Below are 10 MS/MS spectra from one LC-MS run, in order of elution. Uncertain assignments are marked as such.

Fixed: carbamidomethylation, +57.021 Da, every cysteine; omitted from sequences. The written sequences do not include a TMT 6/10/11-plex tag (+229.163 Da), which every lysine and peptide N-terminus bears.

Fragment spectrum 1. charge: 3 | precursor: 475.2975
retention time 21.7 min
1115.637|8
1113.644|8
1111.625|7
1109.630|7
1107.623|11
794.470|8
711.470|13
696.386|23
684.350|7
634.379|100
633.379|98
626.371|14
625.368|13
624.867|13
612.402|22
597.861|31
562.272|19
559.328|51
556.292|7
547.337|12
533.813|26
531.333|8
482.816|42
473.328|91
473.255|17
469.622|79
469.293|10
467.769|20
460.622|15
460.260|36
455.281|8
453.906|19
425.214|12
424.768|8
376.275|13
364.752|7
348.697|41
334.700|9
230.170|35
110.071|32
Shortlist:
- TEVHVRPK (0.99)
Modified residues: only the fixed ones
Theoretical neutral mass: 1422.8713 Da
Annotated peaks: {"imm H": 110.07, "whole tag": 230.17, "b4++": 348.70, "y4++": 364.75, "y1+": 376.28, "y5-NH3++": 424.77, "b2+": 460.26, "b6-NH3++": 467.77, "p-H2O+++": 469.29, "p-NH3+++": 469.62, "y2+": 473.33, "y6++": 482.82, "a3+": 531.33, "y7++": 547.34, "b3+": 559.33, "y3-NH3+": 612.40, "b4+": 696.39, "y4-NH3+": 711.47}

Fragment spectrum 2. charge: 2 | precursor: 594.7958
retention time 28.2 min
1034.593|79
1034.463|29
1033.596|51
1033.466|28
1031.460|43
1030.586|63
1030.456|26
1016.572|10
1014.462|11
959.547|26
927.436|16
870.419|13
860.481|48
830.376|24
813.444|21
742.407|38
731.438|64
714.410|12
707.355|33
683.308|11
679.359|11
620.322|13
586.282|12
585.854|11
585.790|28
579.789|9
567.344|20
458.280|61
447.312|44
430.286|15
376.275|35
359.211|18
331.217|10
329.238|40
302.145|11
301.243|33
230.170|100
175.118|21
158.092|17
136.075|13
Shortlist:
- EFNSYGSR (0.99)
Modified residues: only the fixed ones
Theoretical neutral mass: 1187.5774 Da
Annotated peaks: {"imm Y": 136.08, "y1-NH3+": 158.09, "y1+": 175.12, "whole tag": 230.17, "y3-NH3+": 302.15, "a1+": 331.22, "b1+": 359.21, "p-H2O++": 585.79, "p-NH3++": 586.28, "b3+": 620.32, "a4+": 679.36, "y6+": 683.31, "b4+": 707.36, "y7+": 830.38, "b5+": 870.42, "b6+": 927.44, "b7+": 1014.46}

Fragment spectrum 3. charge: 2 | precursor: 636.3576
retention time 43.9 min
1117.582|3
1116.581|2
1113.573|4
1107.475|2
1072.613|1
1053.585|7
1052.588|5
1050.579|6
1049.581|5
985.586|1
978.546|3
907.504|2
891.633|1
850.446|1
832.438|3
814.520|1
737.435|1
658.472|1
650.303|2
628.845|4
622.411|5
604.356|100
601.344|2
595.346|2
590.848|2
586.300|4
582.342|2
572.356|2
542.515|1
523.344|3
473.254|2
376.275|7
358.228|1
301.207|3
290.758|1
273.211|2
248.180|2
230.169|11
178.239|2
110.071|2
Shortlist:
- AM[Oxidation]SDVFK (0.90)
Modified residues: oxidation on M2
Theoretical neutral mass: 1270.6997 Da
Annotated peaks: {"whole tag": 230.17, "a1+": 273.21, "b1+": 301.21, "y1+": 376.28, "y2+": 523.34, "b4-CH4SO+": 586.30, "p-CH4SO++": 604.36, "y3+": 622.41, "b4+": 650.30, "y4+": 737.44, "b6-CH4SO+": 832.44, "y6-CH4SO+": 907.50}

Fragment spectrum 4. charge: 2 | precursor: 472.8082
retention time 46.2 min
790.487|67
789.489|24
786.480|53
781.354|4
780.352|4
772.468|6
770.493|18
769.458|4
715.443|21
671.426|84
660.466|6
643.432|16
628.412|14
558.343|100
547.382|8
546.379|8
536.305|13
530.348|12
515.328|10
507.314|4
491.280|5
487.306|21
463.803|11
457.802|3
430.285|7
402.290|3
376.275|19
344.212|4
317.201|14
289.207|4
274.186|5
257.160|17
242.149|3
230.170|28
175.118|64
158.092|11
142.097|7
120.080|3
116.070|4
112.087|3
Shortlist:
- SLGAIVR (0.98)
Modified residues: only the fixed ones
Theoretical neutral mass: 943.6018 Da
Annotated peaks: {"imm R-NH3": 112.09, "y1-NH3+": 158.09, "y1+": 175.12, "whole tag": 230.17, "internal LGA": 242.15, "y2-NH3+": 257.16, "y2+": 274.19, "a1+": 289.21, "b1+": 317.20, "a2+": 402.29, "b2+": 430.29, "p-H2O++": 463.80, "b3+": 487.31, "y5+": 515.33, "a4+": 530.35, "b4+": 558.34, "y6+": 628.41, "a5+": 643.43, "b5+": 671.43, "b6+": 770.49}

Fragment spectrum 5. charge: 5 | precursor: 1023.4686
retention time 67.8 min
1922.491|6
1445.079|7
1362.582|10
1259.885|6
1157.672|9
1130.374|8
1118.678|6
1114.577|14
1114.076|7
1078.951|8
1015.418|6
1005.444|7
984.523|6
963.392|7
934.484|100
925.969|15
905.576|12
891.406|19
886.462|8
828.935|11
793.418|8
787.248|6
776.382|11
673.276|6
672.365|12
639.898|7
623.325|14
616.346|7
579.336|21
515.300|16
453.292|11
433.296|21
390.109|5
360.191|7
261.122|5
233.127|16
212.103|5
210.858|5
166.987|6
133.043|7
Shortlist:
- IGDTCDNNQDIDEDGHQNNLDNCPYVPNANQADHDKDGK (0.90)
Modified residues: only the fixed ones
Theoretical neutral mass: 5112.3055 Da
Annotated peaks: {"imm C(cam)": 133.04, "internal PN": 212.10, "internal PY-CO": 233.13, "internal PY": 261.12, "internal PYV": 360.19, "internal CDN": 390.11, "y2+": 433.30, "y4++": 453.29, "b3+": 515.30, "y6++": 579.34, "b4+": 616.35, "y13+++": 623.33, "y8++": 672.37, "b5+": 776.38, "y10++": 793.42, "y11++": 828.94, "b6+": 891.41, "y4+": 905.58, "y13-NH3++": 925.97, "y13++": 934.48, "b7+": 1005.44, "b17++": 1078.95, "y16++": 1114.08, "y16++ isotope": 1114.58, "y6+": 1157.67, "b10+": 1362.58}

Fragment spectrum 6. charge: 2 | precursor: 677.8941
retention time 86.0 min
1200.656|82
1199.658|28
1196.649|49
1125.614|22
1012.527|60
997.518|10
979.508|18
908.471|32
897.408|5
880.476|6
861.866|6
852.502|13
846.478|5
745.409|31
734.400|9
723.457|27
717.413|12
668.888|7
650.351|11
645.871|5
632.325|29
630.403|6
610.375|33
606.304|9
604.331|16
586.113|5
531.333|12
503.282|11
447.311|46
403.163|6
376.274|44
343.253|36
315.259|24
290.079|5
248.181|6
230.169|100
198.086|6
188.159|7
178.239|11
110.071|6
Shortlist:
- ICELYAK (0.50)
- LCELYAK (0.50)
The I/L forms fit the peaks equally well.
Annotated peaks under the best match: {"whole tag": 230.17, "internal CE": 290.08, "a1+": 315.26, "b1+": 343.25, "y1+": 376.27, "internal CEL": 403.16, "y2+": 447.31, "b2+": 503.28, "a3+": 604.33, "y3+": 610.38, "b3+": 632.33, "p-H2O++": 668.89, "a4+": 717.41, "y4+": 723.46, "b4+": 745.41, "y5+": 852.50, "a5+": 880.48, "b5+": 908.47, "b6+": 979.51, "y6+": 1012.53}

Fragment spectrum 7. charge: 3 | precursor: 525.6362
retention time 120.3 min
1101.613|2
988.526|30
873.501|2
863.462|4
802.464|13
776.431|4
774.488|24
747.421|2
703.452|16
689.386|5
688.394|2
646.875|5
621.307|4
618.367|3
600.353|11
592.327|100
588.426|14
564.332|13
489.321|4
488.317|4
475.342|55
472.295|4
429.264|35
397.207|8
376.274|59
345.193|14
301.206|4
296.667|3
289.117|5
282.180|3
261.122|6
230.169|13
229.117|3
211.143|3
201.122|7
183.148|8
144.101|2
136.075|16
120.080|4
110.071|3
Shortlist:
- LEQLSSAELLSR (0.90)
Modified residues: only the fixed ones
Theoretical neutral mass: 1573.8878 Da
Annotated peaks: {"whole tag": 230.17, "b2+": 472.30, "y4+": 488.32, "b3+": 600.35, "y6+": 688.39}
Probable second peptide in the scan: AQYPIADLVK (3+), giving y1+ 376.27, b2+ 429.26, y2+ 475.34, y3+ 588.43, b3+ 592.33, b4+ 689.39, y4+ 703.45, y5+ 774.49, b5+ 802.46, b6+ 873.50, b7+ 988.53, b8+ 1101.61

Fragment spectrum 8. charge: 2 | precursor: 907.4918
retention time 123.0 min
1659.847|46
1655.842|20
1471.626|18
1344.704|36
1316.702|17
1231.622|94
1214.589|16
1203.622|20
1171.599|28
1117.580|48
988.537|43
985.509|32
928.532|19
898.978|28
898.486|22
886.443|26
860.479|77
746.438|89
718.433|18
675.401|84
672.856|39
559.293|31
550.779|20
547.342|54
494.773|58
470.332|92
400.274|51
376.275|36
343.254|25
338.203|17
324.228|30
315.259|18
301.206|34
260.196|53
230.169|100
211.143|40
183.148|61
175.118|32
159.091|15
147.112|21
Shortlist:
- GLNENEVWIGAINR (0.90)
Modified residues: only the fixed ones
Theoretical neutral mass: 1812.9685 Da
Annotated peaks: {"imm W": 159.09, "y1+": 175.12, "whole tag": 230.17, "b2+": 400.27, "b6+": 886.44, "p-H2O++": 898.49, "p-NH3++": 898.98, "y8+": 928.53, "b7+": 985.51, "b8+": 1171.60}

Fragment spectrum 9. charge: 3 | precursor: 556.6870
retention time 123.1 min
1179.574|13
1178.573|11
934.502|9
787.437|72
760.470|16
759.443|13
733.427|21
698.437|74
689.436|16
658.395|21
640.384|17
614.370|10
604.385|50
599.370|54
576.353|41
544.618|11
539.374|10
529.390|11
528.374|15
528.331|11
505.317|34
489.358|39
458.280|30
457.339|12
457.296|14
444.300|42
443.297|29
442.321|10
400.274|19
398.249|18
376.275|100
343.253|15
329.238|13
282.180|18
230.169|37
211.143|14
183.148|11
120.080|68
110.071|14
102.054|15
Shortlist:
- QAVAVPLALAEK (0.98)
Modified residues: only the fixed ones
Theoretical neutral mass: 1667.0387 Da
Annotated peaks: {"imm E": 102.05, "whole tag": 230.17, "internal PLA": 282.18, "y1+": 376.28, "y2+": 505.32, "b3+": 528.33, "y3+": 576.35, "b4+": 599.37, "y4+": 689.44, "b5+": 698.44, "y5+": 760.47}

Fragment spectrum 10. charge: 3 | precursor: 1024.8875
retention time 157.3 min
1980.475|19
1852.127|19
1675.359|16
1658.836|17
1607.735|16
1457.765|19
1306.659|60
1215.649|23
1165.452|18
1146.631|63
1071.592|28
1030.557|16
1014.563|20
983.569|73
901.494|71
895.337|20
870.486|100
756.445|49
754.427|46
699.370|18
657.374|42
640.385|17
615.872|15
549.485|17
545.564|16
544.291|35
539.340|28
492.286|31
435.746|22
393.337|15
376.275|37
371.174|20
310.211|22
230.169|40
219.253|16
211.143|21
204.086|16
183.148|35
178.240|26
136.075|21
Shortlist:
- GQELVNIYCPIVISDAGLFNTYK (0.99)
Modified residues: only the fixed ones
Theoretical neutral mass: 3071.6407 Da
Annotated peaks: {"imm Y": 136.08, "internal PI-CO": 183.15, "internal PI": 211.14, "whole tag": 230.17, "internal PIV": 310.21, "internal CPI": 371.17, "y1+": 376.28, "y2+": 539.34, "b3+": 544.29, "y3+": 640.39, "b4+": 657.37, "y4+": 754.43, "b5+": 756.45, "b6+": 870.49, "y5+": 901.49, "b7+": 983.57, "y7+": 1071.59, "b8+": 1146.63, "b9+": 1306.66, "y11+": 1457.77}

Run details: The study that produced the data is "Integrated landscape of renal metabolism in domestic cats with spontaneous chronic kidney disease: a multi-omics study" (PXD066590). The sample derives from Felis catus. Enzyme used for proteolysis: trypsin. Instrument for these spectra: Orbitrap Fusion Lumos.